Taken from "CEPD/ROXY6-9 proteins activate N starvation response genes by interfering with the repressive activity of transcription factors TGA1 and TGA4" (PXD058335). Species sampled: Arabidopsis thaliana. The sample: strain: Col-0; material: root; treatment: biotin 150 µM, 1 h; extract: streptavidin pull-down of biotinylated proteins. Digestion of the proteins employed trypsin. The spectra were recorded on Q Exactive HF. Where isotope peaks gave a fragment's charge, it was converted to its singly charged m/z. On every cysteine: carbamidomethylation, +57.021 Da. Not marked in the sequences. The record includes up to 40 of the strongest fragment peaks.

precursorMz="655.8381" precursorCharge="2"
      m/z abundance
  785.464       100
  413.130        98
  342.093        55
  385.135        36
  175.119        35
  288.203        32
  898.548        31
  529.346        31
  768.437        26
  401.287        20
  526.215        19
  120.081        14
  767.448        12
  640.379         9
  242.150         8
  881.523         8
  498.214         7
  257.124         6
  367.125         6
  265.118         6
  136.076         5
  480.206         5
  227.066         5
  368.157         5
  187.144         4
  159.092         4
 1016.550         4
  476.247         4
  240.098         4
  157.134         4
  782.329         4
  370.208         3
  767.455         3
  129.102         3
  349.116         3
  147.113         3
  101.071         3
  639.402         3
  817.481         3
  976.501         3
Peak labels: 101.071 -> Imm-Q, 175.119 -> y1+, 227.066 -> b2+, 242.150 -> internal LQ, 257.124 -> internal QQ, 288.203 -> y2+, 342.093 -> b3+, 370.208 -> internal LQQ, 385.135 -> a4+, 401.287 -> y3+, 413.130 -> b4+, 526.215 -> b5+, 529.346 -> y4+, 640.379 -> y5-NH3+, 768.437 -> y6-NH3+, 782.329 -> b7+, 785.464 -> y6+, 881.523 -> y7-NH3+, 898.548 -> y7+
Assignment: (pyro)-QDDALQQQILR, probability 0.99
Modifications: cyclisation to pyroglutamate on the N-terminus; Formula: C55H91N17O20; Monoisotopic mass: 1309.6626 Da; Error: -0.7 ppm; Matched intensity: 84%; Cleavages seen: 8 of 10; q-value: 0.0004